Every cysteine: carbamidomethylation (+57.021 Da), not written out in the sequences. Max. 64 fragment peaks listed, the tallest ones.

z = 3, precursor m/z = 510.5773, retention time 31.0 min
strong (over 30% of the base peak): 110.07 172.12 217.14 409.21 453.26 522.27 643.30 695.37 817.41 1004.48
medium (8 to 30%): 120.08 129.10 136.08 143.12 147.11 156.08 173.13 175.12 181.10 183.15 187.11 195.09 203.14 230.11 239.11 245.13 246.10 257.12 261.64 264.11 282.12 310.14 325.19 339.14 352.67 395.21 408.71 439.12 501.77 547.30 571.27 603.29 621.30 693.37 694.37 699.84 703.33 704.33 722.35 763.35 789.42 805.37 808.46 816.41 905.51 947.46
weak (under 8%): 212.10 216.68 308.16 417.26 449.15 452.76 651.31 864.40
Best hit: MIGSHGPQAEPYSR 99%
Elemental formula: C65H100N20O21S
Theoretical neutral mass: 1528.7093 Da
Precursor mass error: +0.5 ppm
Cleavages seen: 9 of 13
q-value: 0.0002
Source protein: Rho GDP-dissociation inhibitor (A0A0F7SX49)
Location: 121-134
Species: Phaffia rhodozyma
Measured neutral mass: 1528.710 Da
Order not fixed by the main ion series: G3-S4, P7-Q8, P11-S13
Ion assignments: 110.07 = imm H | 136.08 = imm Y | 175.12 = y1+ | 217.14 = a2+ | 245.13 = b2+ | 261.64 = y4++ | 264.11 = internal GSH-H2O | 282.12 = internal GSH | 339.14 = internal GSHG | 352.67 = y6-H2O++ | 522.27 = y4+ | 571.27 = y10++ | 643.30 = y12++ | 651.31 = y5+ | 699.84 = y13++ | 704.33 = y6-H2O+ | 722.35 = y6+ | 947.46 = y8+ | 1004.48 = y9+

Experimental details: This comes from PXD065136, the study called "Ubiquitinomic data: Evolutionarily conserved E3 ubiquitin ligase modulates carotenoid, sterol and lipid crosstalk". Derived from Phaffia rhodozyma. Sample conditions: strain: CBS 6938; genotype: wild type; material: cells; time: 12 h culture; extract: K-ε-GG ubiquitin remnant peptide enrichment. Protease for the digest: trypsin. Fragmentation was carried out by HCD, with Q Exactive HF-X as the instrument.